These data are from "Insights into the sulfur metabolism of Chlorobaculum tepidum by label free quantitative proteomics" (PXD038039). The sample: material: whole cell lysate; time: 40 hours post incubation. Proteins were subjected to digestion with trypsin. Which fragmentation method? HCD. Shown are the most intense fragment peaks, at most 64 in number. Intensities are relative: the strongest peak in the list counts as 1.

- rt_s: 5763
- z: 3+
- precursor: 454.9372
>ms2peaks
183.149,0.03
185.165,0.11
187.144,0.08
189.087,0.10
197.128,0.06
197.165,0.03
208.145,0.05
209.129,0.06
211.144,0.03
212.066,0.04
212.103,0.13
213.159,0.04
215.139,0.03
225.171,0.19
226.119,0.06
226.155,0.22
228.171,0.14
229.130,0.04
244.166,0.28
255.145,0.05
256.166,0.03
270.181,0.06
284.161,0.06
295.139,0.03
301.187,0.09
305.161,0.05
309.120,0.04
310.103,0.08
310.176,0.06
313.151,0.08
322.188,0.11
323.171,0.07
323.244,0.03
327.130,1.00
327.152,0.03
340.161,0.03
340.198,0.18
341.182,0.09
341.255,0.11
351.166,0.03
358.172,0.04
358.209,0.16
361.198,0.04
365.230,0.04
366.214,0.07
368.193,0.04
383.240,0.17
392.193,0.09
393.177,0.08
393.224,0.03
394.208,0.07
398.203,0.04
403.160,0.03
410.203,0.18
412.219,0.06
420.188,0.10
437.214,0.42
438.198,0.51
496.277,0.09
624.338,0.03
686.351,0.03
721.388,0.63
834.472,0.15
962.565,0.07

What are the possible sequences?
1. STIVKIPQSVYK [99%]

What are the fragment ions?
- y6, 721.388
- y7, 834.472
- b2, 189.087
- y4, 496.277
- y8, 962.565
- b3-18, 284.161
- y2, 310.176
- y6^2+, 361.198
- y5, 624.338
- b5-18^2+, 256.166

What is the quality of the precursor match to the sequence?
That is an error of -1.5 ppm, since the calculated m/z is 454.9379.